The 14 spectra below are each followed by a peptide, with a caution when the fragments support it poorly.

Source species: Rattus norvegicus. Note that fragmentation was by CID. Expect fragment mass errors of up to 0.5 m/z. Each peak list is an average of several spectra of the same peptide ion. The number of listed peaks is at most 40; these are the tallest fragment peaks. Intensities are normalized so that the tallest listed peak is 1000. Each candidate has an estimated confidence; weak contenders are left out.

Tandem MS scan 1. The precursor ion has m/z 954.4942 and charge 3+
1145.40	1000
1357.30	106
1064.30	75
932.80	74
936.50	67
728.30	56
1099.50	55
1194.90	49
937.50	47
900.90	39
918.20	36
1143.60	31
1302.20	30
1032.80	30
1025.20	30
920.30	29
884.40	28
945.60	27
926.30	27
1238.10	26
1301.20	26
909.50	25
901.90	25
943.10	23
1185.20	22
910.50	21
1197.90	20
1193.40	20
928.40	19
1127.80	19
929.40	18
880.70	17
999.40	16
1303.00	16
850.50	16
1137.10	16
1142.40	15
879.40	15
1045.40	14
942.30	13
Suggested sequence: WAESVPQEAPGLSNTSLIVLHQLEDK 90%
Elemental formula: C127H201N33O42
Matched peaks:
1145.40	1000 (y21++)
1357.30	106 (none)
1064.30	75 (none)
932.80	74 (none)
936.50	67 (none)
728.30	56 (none)
1099.50	55 (none)
1194.90	49 (y22++)
937.50	47 (none)
900.90	39 (none)
918.20	36 (none)
1143.60	31 (none)
1302.20	30 (none)
1032.80	30 (y19++)
1025.20	30 (none)
920.30	29 (none)
884.40	28 (none)
945.60	27 (none)
926.30	27 (none)
1238.10	26 (y23++)
1301.20	26 (none)
909.50	25 (b8-H2O)
901.90	25 (none)
943.10	23 (none)
1185.20	22 (none)
910.50	21 (none)
1197.90	20 (none)
1193.40	20 (none)
928.40	19 (none)
1127.80	19 (none)
929.40	18 (none)
880.70	17 (none)
999.40	16 (none)
1303.00	16 (none)
850.50	16 (none)
1137.10	16 (none)
1142.40	15 (none)
879.40	15 (none)
1045.40	14 (none)
942.30	13 (none)

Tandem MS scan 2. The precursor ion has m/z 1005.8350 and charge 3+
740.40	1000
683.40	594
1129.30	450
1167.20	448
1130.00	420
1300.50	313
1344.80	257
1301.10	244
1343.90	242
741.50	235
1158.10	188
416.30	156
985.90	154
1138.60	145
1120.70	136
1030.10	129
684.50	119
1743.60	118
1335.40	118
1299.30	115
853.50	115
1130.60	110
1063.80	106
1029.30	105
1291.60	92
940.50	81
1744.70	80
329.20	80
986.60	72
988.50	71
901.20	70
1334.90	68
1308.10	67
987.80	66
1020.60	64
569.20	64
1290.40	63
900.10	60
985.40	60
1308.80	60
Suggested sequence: VTVTPAPETTENFQDLGSTSSLGPGISGPR 90%
Elemental formula: C129H207N35O48
Matched peaks:
740.40	1000 (y8)
683.40	594 (y7)
1129.30	450 (none)
1167.20	448 (b23++)
1130.00	420 (b22-H2O++ or b22-NH3++)
1300.50	313 (b26++)
1344.80	257 (none)
1301.10	244 (none)
1343.90	242 (none)
741.50	235 (y8 isotope)
1158.10	188 (b23-H2O++)
416.30	156 (y4)
985.90	154 (b19-H2O++)
1138.60	145 (b22++)
1120.70	136 (none)
1030.10	129 (none)
684.50	119 (y7 isotope)
1743.60	118 (none)
1335.40	118 (b27-H2O++)
1299.30	115 (y26-H2O++)
853.50	115 (y9)
1130.60	110 (none)
1063.80	106 (none)
1029.30	105 (none)
1291.60	92 (b26-H2O++)
940.50	81 (y10)
1744.70	80 (none)
329.20	80 (y3)
986.60	72 (none)
988.50	71 (none)
901.20	70 (b17++)
1334.90	68 (none)
1308.10	67 (y26++)
987.80	66 (none)
1020.60	64 (none)
569.20	64 (none)
1290.40	63 (none)
900.10	60 (none)
985.40	60 (none)
1308.80	60 (none)

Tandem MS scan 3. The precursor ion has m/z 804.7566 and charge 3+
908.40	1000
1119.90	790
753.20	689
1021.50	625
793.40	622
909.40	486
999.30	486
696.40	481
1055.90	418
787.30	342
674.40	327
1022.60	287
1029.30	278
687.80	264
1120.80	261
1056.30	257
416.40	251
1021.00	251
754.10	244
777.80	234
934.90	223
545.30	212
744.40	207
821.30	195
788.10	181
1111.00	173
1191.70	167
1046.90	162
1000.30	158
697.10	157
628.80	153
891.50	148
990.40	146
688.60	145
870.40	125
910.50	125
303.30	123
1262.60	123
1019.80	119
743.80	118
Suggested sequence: QKVPAQQLQEAGILSM[Oxidation]EELQR 99%
Elemental formula: C102H174N30O35S | Source protein: Plectin (Plec, P30427) | Protein positions: 2791-2811 | Organism: Rattus norvegicus
Matched peaks:
908.40	1000 (y7)
1119.90	790 (b20++)
753.20	689 (b14++)
1021.50	625 (y8)
793.40	622 (none)
909.40	486 (y7 isotope)
999.30	486 (b18++)
696.40	481 (y12++ or b13++)
1055.90	418 (b19++)
787.30	342 (none)
674.40	327 (y5)
1022.60	287 (y8 isotope)
1029.30	278 (y18++)
687.80	264 (none)
1120.80	261 (none)
1056.30	257 (none)
416.40	251 (y3)
1021.00	251 (none)
754.10	244 (none)
777.80	234 (none)
934.90	223 (b17++)
545.30	212 (y4)
744.40	207 (b14-NH3++ or b14-H2O++)
821.30	195 (y6)
788.10	181 (none)
1111.00	173 (none)
1191.70	167 (y10)
1046.90	162 (none)
1000.30	158 (none)
697.10	157 (none)
628.80	153 (none)
891.50	148 (none)
990.40	146 (none)
688.60	145 (none)
870.40	125 (b16++)
910.50	125 (none)
303.30	123 (y2)
1262.60	123 (y11)
1019.80	119 (none)
743.80	118 (none)

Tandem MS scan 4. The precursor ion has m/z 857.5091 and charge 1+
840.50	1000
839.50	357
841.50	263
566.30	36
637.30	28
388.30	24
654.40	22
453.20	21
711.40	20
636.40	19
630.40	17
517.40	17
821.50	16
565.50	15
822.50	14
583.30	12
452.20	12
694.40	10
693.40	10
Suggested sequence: QVIELAGK 99%
Elemental formula: C38H68N10O12
Matched peaks:
840.50	1000 (parent-NH3)
839.50	357 (parent-H2O)
841.50	263 (none)
566.30	36 (none)
637.30	28 (none)
388.30	24 (y4)
654.40	22 (b6)
453.20	21 (none)
711.40	20 (none)
636.40	19 (none)
630.40	17 (none)
517.40	17 (none)
821.50	16 (none)
565.50	15 (none)
822.50	14 (none)
583.30	12 (none)
452.20	12 (none)
694.40	10 (none)
693.40	10 (none)

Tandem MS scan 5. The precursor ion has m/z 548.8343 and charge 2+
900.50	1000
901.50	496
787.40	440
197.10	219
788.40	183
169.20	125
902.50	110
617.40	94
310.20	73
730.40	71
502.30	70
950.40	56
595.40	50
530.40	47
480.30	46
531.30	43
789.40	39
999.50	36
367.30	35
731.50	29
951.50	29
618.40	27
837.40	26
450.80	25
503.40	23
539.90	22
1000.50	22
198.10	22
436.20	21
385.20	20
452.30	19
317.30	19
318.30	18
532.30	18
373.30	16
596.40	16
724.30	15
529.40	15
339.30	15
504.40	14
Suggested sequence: PVIGLDELLK 99%
Elemental formula: C51H89N11O15 | Source protein: Sarcoplasmic/endoplasmic reticulum calcium ATPase 1 (Atp2a1, Q64578) | Protein positions: 976-985 | Organism: Rattus norvegicus
Matched peaks:
900.50	1000 (y8)
901.50	496 (y8 isotope)
787.40	440 (y7)
197.10	219 (b2)
788.40	183 (y7 isotope)
169.20	125 (a2)
902.50	110 (none)
617.40	94 (y5)
310.20	73 (b3)
730.40	71 (y6)
502.30	70 (y4)
950.40	56 (b9)
595.40	50 (b6)
530.40	47 (none)
480.30	46 (b5)
531.30	43 (none)
789.40	39 (none)
999.50	36 (y9)
367.30	35 (b4)
731.50	29 (y6 isotope)
951.50	29 (b9 isotope)
618.40	27 (y5 isotope)
837.40	26 (b8)
450.80	25 (y8++)
503.40	23 (y4 isotope)
539.90	22 (parent-H2O++)
1000.50	22 (y9 isotope)
198.10	22 (none)
436.20	21 (none)
385.20	20 (none)
452.30	19 (none)
317.30	19 (none)
318.30	18 (none)
532.30	18 (none)
373.30	16 (y3)
596.40	16 (b6 isotope)
724.30	15 (none)
529.40	15 (none)
339.30	15 (none)
504.40	14 (none)

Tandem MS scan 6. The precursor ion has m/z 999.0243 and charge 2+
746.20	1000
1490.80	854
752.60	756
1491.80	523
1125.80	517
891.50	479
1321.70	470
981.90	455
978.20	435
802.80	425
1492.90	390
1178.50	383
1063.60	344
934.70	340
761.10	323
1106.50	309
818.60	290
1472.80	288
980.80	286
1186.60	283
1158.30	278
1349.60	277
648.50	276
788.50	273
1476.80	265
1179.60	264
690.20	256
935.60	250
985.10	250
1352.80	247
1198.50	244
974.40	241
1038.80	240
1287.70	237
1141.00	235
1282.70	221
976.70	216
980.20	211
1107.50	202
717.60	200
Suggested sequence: VFFLPSKDGDKDVMITGK 90%
Elemental formula: C91H145N21O27S
Matched peaks:
746.20	1000 (y14++)
1490.80	854 (y14)
752.60	756 (none)
1491.80	523 (y14 isotope)
1125.80	517 (none)
891.50	479 (y8)
1321.70	470 (none)
981.90	455 (none)
978.20	435 (none)
802.80	425 (y15++)
1492.90	390 (none)
1178.50	383 (y11)
1063.60	344 (y10)
934.70	340 (b8)
761.10	323 (none)
1106.50	309 (b10)
818.60	290 (none)
1472.80	288 (y14-H2O)
980.80	286 (none)
1186.60	283 (none)
1158.30	278 (none)
1349.60	277 (b12)
648.50	276 (y6)
788.50	273 (none)
1476.80	265 (none)
1179.60	264 (y11 isotope)
690.20	256 (none)
935.60	250 (b8 isotope)
985.10	250 (none)
1352.80	247 (none)
1198.50	244 (none)
974.40	241 (b9-NH3)
1038.80	240 (none)
1287.70	237 (none)
1141.00	235 (none)
1282.70	221 (none)
976.70	216 (none)
980.20	211 (none)
1107.50	202 (b10 isotope)
717.60	200 (none)

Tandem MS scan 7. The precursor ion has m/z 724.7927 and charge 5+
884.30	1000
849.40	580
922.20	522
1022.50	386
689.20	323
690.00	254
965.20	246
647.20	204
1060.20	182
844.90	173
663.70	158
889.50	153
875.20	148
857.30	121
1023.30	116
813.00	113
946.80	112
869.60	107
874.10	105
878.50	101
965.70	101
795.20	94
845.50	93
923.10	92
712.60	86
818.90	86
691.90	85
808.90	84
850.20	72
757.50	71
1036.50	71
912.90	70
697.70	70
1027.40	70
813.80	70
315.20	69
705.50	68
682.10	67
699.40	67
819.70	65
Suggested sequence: VKTDRPLPENPYHSRPRPEPSPVIEGDLKPAK 90%
Elemental formula: C161H259N47O48
Matched peaks:
884.30	1000 (b23+++)
849.40	580 (none)
922.20	522 (b24+++)
1022.50	386 (b17++ or b27+++)
689.20	323 (none)
690.00	254 (none)
965.20	246 (b25+++)
647.20	204 (none)
1060.20	182 (none)
844.90	173 (none)
663.70	158 (none)
889.50	153 (b8-H2O)
875.20	148 (none)
857.30	121 (y8)
1023.30	116 (none)
813.00	113 (none)
946.80	112 (none)
869.60	107 (none)
874.10	105 (none)
878.50	101 (none)
965.70	101 (none)
795.20	94 (none)
845.50	93 (none)
923.10	92 (none)
712.60	86 (none)
818.90	86 (none)
691.90	85 (y19+++)
808.90	84 (none)
850.20	72 (none)
757.50	71 (b19+++)
1036.50	71 (b9)
912.90	70 (none)
697.70	70 (none)
1027.40	70 (none)
813.80	70 (none)
315.20	69 (y3)
705.50	68 (none)
682.10	67 (b17+++)
699.40	67 (none)
819.70	65 (none)

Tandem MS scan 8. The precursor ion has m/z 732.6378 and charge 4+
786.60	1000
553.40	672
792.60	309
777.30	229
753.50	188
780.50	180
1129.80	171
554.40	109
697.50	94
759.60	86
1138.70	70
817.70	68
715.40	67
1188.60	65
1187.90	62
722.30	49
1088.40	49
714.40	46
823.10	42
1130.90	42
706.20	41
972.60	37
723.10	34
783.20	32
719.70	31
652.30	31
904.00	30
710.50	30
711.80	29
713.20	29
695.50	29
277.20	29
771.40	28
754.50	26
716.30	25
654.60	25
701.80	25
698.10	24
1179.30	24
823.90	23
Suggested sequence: VTLDYRPVIDKTLNEADC[Carbamidomethyl]ATVPPAIR 60%
Matched peaks:
786.60	1000 (b21-H2O+++)
553.40	672 (y5)
792.60	309 (b21+++)
777.30	229 (none)
753.50	188 (y7)
780.50	180 (none)
1129.80	171 (b20-H2O++)
554.40	109 (y5 isotope)
697.50	94 (none)
759.60	86 (b20+++)
1138.70	70 (b20++)
817.70	68 (none)
715.40	67 (none)
1188.60	65 (none)
1187.90	62 (none)
722.30	49 (none)
1088.40	49 (none)
714.40	46 (none)
823.10	42 (none)
1130.90	42 (none)
706.20	41 (none)
972.60	37 (b17++)
723.10	34 (none)
783.20	32 (none)
719.70	31 (none)
652.30	31 (y6)
904.00	30 (none)
710.50	30 (none)
711.80	29 (none)
713.20	29 (none)
695.50	29 (none)
277.20	29 (y5++)
771.40	28 (none)
754.50	26 (y7 isotope)
716.30	25 (none)
654.60	25 (none)
701.80	25 (none)
698.10	24 (none)
1179.30	24 (none)
823.90	23 (none)

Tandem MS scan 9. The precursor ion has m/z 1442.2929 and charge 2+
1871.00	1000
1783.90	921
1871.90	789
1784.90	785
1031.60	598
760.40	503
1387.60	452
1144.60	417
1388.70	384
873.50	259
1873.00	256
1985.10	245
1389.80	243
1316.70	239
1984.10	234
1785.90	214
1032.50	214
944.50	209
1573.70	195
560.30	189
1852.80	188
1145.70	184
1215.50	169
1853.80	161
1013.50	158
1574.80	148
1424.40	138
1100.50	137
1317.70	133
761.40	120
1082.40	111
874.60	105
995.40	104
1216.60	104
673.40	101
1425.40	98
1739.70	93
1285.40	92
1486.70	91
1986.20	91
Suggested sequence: SGAVSTGNILLSPLSVATALSALSLGAEQR 99%
Elemental formula: C124H215N35O43
Matched peaks:
1871.00	1000 (y19)
1783.90	921 (y18)
1871.90	789 (y19 isotope)
1784.90	785 (y18 isotope)
1031.60	598 (y10)
760.40	503 (y7)
1387.60	452 (y14)
1144.60	417 (y11)
1388.70	384 (y14 isotope)
873.50	259 (y8)
1873.00	256 (none)
1985.10	245 (y20 isotope)
1389.80	243 (none)
1316.70	239 (y13)
1984.10	234 (y20)
1785.90	214 (none)
1032.50	214 (y10 isotope)
944.50	209 (y9)
1573.70	195 (y16)
560.30	189 (y5 or b7)
1852.80	188 (none)
1145.70	184 (y11 isotope)
1215.50	169 (none)
1853.80	161 (none)
1013.50	158 (b11)
1574.80	148 (y16 isotope)
1424.40	138 (none)
1100.50	137 (b12)
1317.70	133 (y13 isotope)
761.40	120 (y7 isotope)
1082.40	111 (none)
874.60	105 (y8 isotope)
995.40	104 (b11-H2O)
1216.60	104 (none)
673.40	101 (y6)
1425.40	98 (none)
1739.70	93 (none)
1285.40	92 (y26++)
1486.70	91 (y15)
1986.20	91 (none)

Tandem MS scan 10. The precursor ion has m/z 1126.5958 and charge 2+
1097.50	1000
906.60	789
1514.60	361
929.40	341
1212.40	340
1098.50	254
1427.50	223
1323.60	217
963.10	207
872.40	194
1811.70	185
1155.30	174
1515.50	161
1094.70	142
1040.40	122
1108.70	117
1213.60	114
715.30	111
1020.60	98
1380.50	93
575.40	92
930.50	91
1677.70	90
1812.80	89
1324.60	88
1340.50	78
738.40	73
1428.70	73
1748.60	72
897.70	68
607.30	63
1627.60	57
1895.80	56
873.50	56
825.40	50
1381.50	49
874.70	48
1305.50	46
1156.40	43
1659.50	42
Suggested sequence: VLDLPSLSSQDPAGPSLAM[Oxidation]LPK 99%
Elemental formula: C99H166N24O33S
Matched peaks:
1097.50	1000 (y11)
906.60	789 (y18++)
1514.60	361 (y15)
929.40	341 (y9)
1212.40	340 (y12)
1098.50	254 (y11 isotope)
1427.50	223 (y14)
1323.60	217 (b13)
963.10	207 (y19++)
872.40	194 (y8)
1811.70	185 (y18)
1155.30	174 (b11)
1515.50	161 (y15 isotope)
1094.70	142 (none)
1040.40	122 (b10)
1108.70	117 (none)
1213.60	114 (y12 isotope)
715.30	111 (none)
1020.60	98 (y20++)
1380.50	93 (b14)
575.40	92 (y5)
930.50	91 (y9 isotope)
1677.70	90 (b17)
1812.80	89 (y18 isotope)
1324.60	88 (b13 isotope)
1340.50	78 (y13)
738.40	73 (b7)
1428.70	73 (y14 isotope)
1748.60	72 (b18)
897.70	68 (none)
607.30	63 (b6-H2O)
1627.60	57 (y16)
1895.80	56 (b19)
873.50	56 (y8 isotope)
825.40	50 (b8)
1381.50	49 (b14 isotope)
874.70	48 (none)
1305.50	46 (b13-H2O)
1156.40	43 (b11 isotope)
1659.50	42 (b17-H2O)

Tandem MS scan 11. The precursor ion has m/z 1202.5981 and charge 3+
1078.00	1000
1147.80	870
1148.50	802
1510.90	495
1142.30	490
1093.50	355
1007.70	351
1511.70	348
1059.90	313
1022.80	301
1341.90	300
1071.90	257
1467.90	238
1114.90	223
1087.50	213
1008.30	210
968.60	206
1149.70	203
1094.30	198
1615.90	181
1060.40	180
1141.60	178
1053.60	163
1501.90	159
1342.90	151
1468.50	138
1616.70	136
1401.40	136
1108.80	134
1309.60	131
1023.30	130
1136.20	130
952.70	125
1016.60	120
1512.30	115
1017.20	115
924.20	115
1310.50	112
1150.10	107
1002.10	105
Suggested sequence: VFEPLPHENKPLTLSSYQTDKEKHDELTYF 60%
Matched peaks:
1078.00	1000 (y27+++)
1147.80	870 (b29+++)
1148.50	802 (none)
1510.90	495 (y25++)
1142.30	490 (none)
1093.50	355 (b28+++)
1007.70	351 (y25+++)
1511.70	348 (none)
1059.90	313 (b27+++)
1022.80	301 (none)
1341.90	300 (b23++)
1071.90	257 (none)
1467.90	238 (b25++)
1114.90	223 (none)
1087.50	213 (none)
1008.30	210 (none)
968.60	206 (none)
1149.70	203 (none)
1094.30	198 (none)
1615.90	181 (b14 or y27++)
1060.40	180 (none)
1141.60	178 (none)
1053.60	163 (none)
1501.90	159 (y25-H2O++)
1342.90	151 (none)
1468.50	138 (none)
1616.70	136 (none)
1401.40	136 (b24-H2O++)
1108.80	134 (none)
1309.60	131 (y10)
1023.30	130 (none)
1136.20	130 (none)
952.70	125 (y15++)
1016.60	120 (none)
1512.30	115 (none)
1017.20	115 (none)
924.20	115 (none)
1310.50	112 (y10 isotope)
1150.10	107 (none)
1002.10	105 (none)

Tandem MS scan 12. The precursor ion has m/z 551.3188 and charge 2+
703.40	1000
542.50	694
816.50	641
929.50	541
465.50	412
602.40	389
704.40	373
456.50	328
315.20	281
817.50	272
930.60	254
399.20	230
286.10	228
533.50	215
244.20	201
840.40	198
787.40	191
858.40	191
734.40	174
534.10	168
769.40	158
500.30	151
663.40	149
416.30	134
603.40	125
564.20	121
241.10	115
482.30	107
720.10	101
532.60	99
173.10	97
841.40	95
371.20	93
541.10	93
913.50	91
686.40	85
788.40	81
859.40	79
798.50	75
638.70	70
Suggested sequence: TALLTWTAPK 99%
Elemental formula: C52H84N12O14
Matched peaks:
703.40	1000 (y6)
542.50	694 (parent-H2O++)
816.50	641 (y7)
929.50	541 (y8)
465.50	412 (y8++)
602.40	389 (y5)
704.40	373 (y6 isotope)
456.50	328 (y8-H2O++)
315.20	281 (y3)
817.50	272 (y7 isotope)
930.60	254 (y8 isotope)
399.20	230 (b4 or y4-NH3)
286.10	228 (b3)
533.50	215 (none)
244.20	201 (y2)
840.40	198 (b8-H2O)
787.40	191 (b7)
858.40	191 (b8)
734.40	174 (none)
534.10	168 (none)
769.40	158 (b7-H2O)
500.30	151 (b5)
663.40	149 (none)
416.30	134 (y4)
603.40	125 (y5 isotope)
564.20	121 (none)
241.10	115 (none)
482.30	107 (b5-H2O)
720.10	101 (none)
532.60	99 (none)
173.10	97 (b2)
841.40	95 (b8-H2O isotope)
371.20	93 (a4)
541.10	93 (none)
913.50	91 (none)
686.40	85 (b6)
788.40	81 (b7 isotope)
859.40	79 (b8 isotope)
798.50	75 (y7-H2O)
638.70	70 (none)

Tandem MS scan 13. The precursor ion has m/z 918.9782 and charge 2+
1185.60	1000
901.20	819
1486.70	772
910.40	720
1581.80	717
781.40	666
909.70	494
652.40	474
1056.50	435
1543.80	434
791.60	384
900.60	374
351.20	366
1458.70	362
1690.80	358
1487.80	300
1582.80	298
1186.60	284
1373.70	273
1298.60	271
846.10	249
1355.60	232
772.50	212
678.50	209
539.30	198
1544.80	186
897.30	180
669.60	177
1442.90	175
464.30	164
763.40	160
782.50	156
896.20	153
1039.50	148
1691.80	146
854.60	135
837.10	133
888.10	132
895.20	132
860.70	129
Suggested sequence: VRPGELEQFESTIGFK 99%
Elemental formula: C83H129N21O26
Matched peaks:
1185.60	1000 (y10)
901.20	819 (none)
1486.70	772 (b13)
910.40	720 (none)
1581.80	717 (y14)
781.40	666 (y7 or b7)
909.70	494 (parent-H2O++)
652.40	474 (y6 or b6)
1056.50	435 (y9)
1543.80	434 (b14)
791.60	384 (y14++)
900.60	374 (none)
351.20	366 (y3)
1458.70	362 (none)
1690.80	358 (b15)
1487.80	300 (b13 isotope)
1582.80	298 (y14 isotope)
1186.60	284 (y10 isotope)
1373.70	273 (b12)
1298.60	271 (y11)
846.10	249 (b15++)
1355.60	232 (b12-H2O)
772.50	212 (b14++)
678.50	209 (b12-H2O++)
539.30	198 (b5)
1544.80	186 (b14 isotope)
897.30	180 (none)
669.60	177 (none)
1442.90	175 (none)
464.30	164 (y4)
763.40	160 (b7-H2O or y7-H2O)
782.50	156 (none)
896.20	153 (none)
1039.50	148 (b9-NH3 or y9-NH3)
1691.80	146 (b15 isotope)
854.60	135 (none)
837.10	133 (b15-H2O++)
888.10	132 (none)
895.20	132 (none)
860.70	129 (none)

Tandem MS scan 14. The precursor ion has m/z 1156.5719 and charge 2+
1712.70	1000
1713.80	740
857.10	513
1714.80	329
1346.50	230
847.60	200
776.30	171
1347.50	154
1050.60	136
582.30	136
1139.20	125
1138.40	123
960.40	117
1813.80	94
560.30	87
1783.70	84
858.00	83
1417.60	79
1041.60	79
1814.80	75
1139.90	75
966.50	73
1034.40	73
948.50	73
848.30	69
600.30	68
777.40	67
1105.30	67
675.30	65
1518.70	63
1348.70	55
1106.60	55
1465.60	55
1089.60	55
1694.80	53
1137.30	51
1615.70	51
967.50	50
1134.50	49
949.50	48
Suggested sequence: VLSQATPPTAGEAELATDQQER 99%
Elemental formula: C96H158N28O38 | Source protein: Hsp70-binding protein 1 (Hspbp1, Q6IMX7) | Protein positions: 97-118 | Organism: Rattus norvegicus
Matched peaks:
1712.70	1000 (y16)
1713.80	740 (y16 isotope)
857.10	513 (y16++)
1714.80	329 (none)
1346.50	230 (y12)
847.60	200 (none)
776.30	171 (y6)
1347.50	154 (y12 isotope)
1050.60	136 (y20++)
582.30	136 (b6-H2O)
1139.20	125 (none)
1138.40	123 (none)
960.40	117 (y8)
1813.80	94 (y17)
560.30	87 (y4)
1783.70	84 (none)
858.00	83 (none)
1417.60	79 (y13)
1041.60	79 (y20-H2O++)
1814.80	75 (y17 isotope)
1139.90	75 (none)
966.50	73 (b10)
1034.40	73 (none)
948.50	73 (b10-H2O)
848.30	69 (none)
600.30	68 (b6)
777.40	67 (none)
1105.30	67 (none)
675.30	65 (y5)
1518.70	63 (none)
1348.70	55 (none)
1106.60	55 (none)
1465.60	55 (b15)
1089.60	55 (y9)
1694.80	53 (y16-H2O)
1137.30	51 (none)
1615.70	51 (y15)
967.50	50 (b10 isotope)
1134.50	49 (b12-H2O)
949.50	48 (none)